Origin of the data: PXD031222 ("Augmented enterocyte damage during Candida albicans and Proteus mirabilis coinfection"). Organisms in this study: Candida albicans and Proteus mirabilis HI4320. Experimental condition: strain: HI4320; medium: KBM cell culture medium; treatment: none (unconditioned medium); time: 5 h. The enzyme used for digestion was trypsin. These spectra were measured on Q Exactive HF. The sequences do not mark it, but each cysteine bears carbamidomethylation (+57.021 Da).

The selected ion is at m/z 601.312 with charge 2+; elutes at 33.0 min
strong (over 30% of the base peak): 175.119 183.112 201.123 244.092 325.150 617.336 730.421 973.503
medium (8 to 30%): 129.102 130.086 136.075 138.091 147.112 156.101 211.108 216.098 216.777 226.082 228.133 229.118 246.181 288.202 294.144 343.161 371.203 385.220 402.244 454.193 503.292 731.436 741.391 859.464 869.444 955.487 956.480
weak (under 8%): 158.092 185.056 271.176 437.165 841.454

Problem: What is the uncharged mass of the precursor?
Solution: In daltons, 1200.609, from (m/z − 1.00728) × 2.

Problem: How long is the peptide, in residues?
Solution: 10 residues.

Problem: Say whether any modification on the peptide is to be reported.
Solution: None.

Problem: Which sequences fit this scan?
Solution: EVNEINTNLR (0.99)

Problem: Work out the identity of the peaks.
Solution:
201.123 a2
617.336 y5
730.421 y6
973.503 y8
244.092 internal NE
175.119 y1
325.150 b3-H2O
216.098 internal NT
211.108 b2-H2O
859.464 y7
226.082 internal NE-H2O
503.292 y4
956.480 y8-NH3
288.202 y2
454.193 b4-H2O
955.487 y8-H2O
402.244 y3
229.118 b2
343.161 b3
385.220 y3-NH3
228.133 internal IN
271.176 y2-NH3
841.454 y7-H2O
158.092 y1-NH3

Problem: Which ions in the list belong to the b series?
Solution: b2 and b3.

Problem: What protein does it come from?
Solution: UPF0325 protein PMI2289 (PMI2289, B4F2D7, Proteus mirabilis), residues 68 to 77.

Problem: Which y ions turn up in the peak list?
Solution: y1, y2, y3, y4, y5, y6, y7 and y8.